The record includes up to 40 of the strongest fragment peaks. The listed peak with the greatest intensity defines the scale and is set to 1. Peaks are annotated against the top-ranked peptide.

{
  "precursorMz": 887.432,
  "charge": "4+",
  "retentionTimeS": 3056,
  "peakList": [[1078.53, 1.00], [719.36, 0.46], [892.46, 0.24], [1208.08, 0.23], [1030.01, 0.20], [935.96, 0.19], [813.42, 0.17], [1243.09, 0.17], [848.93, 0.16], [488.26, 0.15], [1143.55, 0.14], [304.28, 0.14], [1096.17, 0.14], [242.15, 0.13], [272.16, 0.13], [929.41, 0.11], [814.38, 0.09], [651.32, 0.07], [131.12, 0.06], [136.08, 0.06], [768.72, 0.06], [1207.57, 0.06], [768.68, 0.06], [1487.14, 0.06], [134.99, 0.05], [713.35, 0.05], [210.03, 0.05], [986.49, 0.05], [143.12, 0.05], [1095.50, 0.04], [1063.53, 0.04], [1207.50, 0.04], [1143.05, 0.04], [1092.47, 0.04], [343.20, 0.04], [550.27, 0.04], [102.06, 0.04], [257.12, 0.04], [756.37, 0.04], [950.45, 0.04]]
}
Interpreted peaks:
- y14++, 813.42
- y15++ +A, 848.93
- y16++ +S, 892.46
- y17++ +S, 935.96
- y18++ +T, 986.49
- y19++ +S, 1030.01
- y20++ +P, 1078.53
- y20+++, 719.36
- y21++ +E, 1143.05
- y22++ +E, 1207.57
- y23++ +A, 1243.09
- b3 +AVT, 272.16
- b5 +MF, 550.27
- a2, 143.12
- internal GIA, 242.15
- imm(E), 102.06
Interpretation: AVTMFLDGGGIAEEPSTSSASVSTVRPHTEEEVR
Match confidence: 90%
Formula: C149H240N42O56S
Monoisotopic mass: 3545.6944 Da
Cleavages seen: 12 of 33
Observed mass: 3545.699 Da
Order taken from the database: A1-T3, M4-F5, L6-I11, S21-R34

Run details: The sample analysed here came from Homo sapiens. Conditions of this sample: strain: U2OS; material: cells; method: Q Exactive HF; fraction: F3. Precursor fragmentation: HCD.